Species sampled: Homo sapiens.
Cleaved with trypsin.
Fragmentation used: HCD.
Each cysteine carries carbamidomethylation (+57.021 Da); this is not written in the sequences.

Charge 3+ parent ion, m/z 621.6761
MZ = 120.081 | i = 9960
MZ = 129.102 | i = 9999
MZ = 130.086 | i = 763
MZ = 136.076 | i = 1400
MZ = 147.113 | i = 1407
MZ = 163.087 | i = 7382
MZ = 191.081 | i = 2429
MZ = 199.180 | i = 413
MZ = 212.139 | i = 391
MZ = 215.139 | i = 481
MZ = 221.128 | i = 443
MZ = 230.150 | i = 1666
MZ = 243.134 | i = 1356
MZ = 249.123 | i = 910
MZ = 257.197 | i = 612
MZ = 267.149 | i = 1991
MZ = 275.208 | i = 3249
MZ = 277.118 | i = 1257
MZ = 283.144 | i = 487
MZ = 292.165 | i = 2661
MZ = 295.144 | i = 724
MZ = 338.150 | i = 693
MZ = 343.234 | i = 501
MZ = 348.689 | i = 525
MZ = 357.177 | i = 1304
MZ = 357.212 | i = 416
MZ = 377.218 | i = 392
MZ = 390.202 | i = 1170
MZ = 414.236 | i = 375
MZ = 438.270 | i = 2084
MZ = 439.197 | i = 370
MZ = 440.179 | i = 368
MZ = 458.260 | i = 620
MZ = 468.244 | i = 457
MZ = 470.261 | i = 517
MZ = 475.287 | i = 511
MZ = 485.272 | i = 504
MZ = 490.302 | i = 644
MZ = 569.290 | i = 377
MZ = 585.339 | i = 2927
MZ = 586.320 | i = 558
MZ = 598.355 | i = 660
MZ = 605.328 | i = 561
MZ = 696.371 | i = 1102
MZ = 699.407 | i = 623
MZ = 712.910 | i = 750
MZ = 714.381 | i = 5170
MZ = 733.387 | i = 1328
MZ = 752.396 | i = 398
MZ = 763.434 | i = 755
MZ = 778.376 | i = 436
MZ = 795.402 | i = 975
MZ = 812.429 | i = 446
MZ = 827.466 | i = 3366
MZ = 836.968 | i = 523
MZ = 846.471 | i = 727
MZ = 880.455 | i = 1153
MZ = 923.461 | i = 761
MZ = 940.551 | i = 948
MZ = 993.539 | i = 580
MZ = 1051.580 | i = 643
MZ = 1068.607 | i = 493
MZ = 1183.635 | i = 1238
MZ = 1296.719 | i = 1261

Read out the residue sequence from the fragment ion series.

The precursor appears at m/z 621.6761 with charge 3+; its neutral mass is 1862.006 Da.

y series (read from the C-terminus; start 19.018, water plus a proton):
y1 147.113: +128.095 = K
y2 275.208: +128.095 = K
y3 438.270: +163.062 = Y
y4 585.339: +147.069 = F
y5 714.381: +129.042 = E
y6 827.466: +113.085 = L/I
y7 940.551: +113.085 = L/I
y8 1068.607: +128.056 = Q
y9 1183.635: +115.028 = D
y10 1296.719: +113.084 = L/I
Gap between the last y ion and the whole peptide (MH+): 566.29 = an unassigned stretch

The b ladder begins at 1.007 (a proton) and is read from the N-terminus:
b1 191.081: +190.074 = F with the terminal +43.01
b2 338.150: +147.069 = F
b3 439.197: +101.047 = T
b ion 795.402: +356.205 = an unassigned stretch
b ion 923.461: +128.059 = Q

Between the cleavages of b 439.197 and y 1296.719, by the precursor mass: 128.11 = K

Match = [Carbamyl]-FFTKLDQLIEFYKK, mass (calc.) = 1861.998 Da. Caveat: nothing in these steps tells L from I.

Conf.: confident
Matched peaks: 147.113 [y1]; 275.208 [y2]; 438.270 [y3]; 585.339 [y4]; 714.381 [y5]; 827.466 [y6]; 414.236 [y6^2]; 940.551 [y7]; 1068.607 [y8]; 1183.635 [y9]; 1296.719 [y10]; 712.910 [y11^2]; 763.434 [y12^2]; 836.968 [y13^2]; 191.081 [b1]; 338.150 [b2]; 439.197 [b3]; 795.402 [b6]; 923.461 [b7]; 129.102 [y1-H2O]; 130.086 [y1-NH3]; 257.197 [y2-H2O]; 696.371 [y5-H2O]; 348.689 [y5-H2O^2]; 1051.580 [y8-NH3]; 778.376 [b6-NH3]; 163.087 [a1]; 212.139 [int TK-H2O]; 215.139 [int IE-CO]; 221.128 [int FT-CO]; 230.150 [int TK]; 243.134 [int IE]; 249.123 [int FT]; 277.118 [int EF]; 292.165 [int YK]; 343.234 [int TKL]; 357.177 [int LDQ]; 357.212 [int KLD]; 377.218 [int FTK]; 390.202 [int IEF]; 440.179 [int EFY]; 458.260 [int TKLD]; 470.261 [int LDQL]; 485.272 [int KLDQ]; 490.302 [int FTKL]; 120.081 [imm. F]; 136.076 [imm. Y]